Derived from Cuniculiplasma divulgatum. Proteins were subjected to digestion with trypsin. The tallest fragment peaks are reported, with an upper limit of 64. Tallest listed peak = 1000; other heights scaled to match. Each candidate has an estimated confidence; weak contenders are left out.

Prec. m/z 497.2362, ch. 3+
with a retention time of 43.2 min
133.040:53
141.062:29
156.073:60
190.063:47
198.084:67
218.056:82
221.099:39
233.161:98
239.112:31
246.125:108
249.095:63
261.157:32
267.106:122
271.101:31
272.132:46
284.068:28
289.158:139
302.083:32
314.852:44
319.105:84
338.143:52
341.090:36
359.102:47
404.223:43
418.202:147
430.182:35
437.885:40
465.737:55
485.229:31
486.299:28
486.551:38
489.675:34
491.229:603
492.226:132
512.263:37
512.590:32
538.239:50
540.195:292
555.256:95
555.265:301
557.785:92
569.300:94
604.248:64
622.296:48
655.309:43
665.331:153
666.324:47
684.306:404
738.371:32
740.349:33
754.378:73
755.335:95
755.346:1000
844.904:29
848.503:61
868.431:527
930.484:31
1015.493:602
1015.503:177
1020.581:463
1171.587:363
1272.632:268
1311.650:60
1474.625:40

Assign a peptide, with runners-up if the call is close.
* C[Carbamidomethyl]GTGVFLAEHENR, probability 0.99

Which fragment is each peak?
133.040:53 ?
141.062:29 ?
156.073:60 ?
190.063:47 a2
198.084:67 ?
218.056:82 b2
221.099:39 ?
233.161:98 ?
239.112:31 ?
246.125:108 ?
249.095:63 ?
261.157:32 FL internal
267.106:122 ?
271.101:31 ?
272.132:46 y2-NH3
284.068:28 ?
289.158:139 y2
302.083:32 ?
314.852:44 ?
319.105:84 b3
338.143:52 AEH internal
341.090:36 ?
359.102:47 ?
404.223:43 ?
418.202:147 y3
430.182:35 ?
437.885:40 ?
465.737:55 ?
485.229:31 ?
486.299:28 ?
486.551:38 ?
489.675:34 ?
491.229:603 parent-H2O^3
492.226:132 ?
512.263:37 ?
512.590:32 ?
538.239:50 y4-NH3
540.195:292 ?
555.256:95 ?
555.265:301 y4
557.785:92 y9^2
569.300:94 ?
604.248:64 b6-H2O
622.296:48 ?
655.309:43 ?
665.331:153 y12^2
666.324:47 ?
684.306:404 y5
738.371:32 ?
740.349:33 ?
754.378:73 ?
755.335:95 ?
755.346:1000 y6
844.904:29 ?
848.503:61 ?
868.431:527 y7
930.484:31 ?
1015.493:602 y8
1015.503:177 ?
1020.581:463 ?
1171.587:363 y10
1272.632:268 y11
1311.650:60 y12-H2O
1474.625:40 ?

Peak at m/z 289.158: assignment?
m/z 289.158 is y2: the last 2 residues (NR), charge 1+.

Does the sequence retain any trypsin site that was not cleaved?
None present.

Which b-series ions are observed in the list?
b2 and b3.

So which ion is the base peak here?
m/z 755.346 is due to y6, that is, the last 6 residues (AEHENR), charge 1+.